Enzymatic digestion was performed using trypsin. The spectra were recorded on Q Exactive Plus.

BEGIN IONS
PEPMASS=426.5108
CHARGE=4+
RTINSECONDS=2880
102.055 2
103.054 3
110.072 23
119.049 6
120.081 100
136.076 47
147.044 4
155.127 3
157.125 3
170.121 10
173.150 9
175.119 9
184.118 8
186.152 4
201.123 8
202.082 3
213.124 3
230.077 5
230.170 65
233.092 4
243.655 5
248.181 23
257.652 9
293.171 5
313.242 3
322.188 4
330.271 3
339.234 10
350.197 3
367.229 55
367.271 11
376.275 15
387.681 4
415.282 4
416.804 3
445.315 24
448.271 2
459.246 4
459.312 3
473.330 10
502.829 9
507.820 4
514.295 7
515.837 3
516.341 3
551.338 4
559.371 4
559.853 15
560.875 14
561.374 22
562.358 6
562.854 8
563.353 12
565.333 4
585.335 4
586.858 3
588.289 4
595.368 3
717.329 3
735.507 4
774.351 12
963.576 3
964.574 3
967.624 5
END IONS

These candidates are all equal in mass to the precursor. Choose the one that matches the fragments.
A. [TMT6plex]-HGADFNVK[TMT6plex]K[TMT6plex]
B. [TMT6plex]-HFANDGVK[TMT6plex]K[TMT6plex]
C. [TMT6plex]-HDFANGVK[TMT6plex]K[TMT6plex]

Which one? B, [TMT6plex]-HFANDGVK[TMT6plex]K[TMT6plex]. The b and y ion matches total 5 for A, 14 for B and 6 for C.

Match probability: 99%
Marked peaks:
110.072 → H immonium
120.081 → F immonium
184.118 → b1++
202.082 → int. ND-CO
230.077 → int. ND
230.170 → whole tag
257.652 → b2++
293.171 → b3++
339.234 → a1
350.197 → b4++
367.229 → b1
367.271 → y2++
376.275 → y1
416.804 → y3++
445.315 → y4++
502.829 → y5++
514.295 → b2
551.338 → y6-NH3++
559.853 → y6++
585.335 → b3
586.858 → y7-NH3++
595.368 → y7++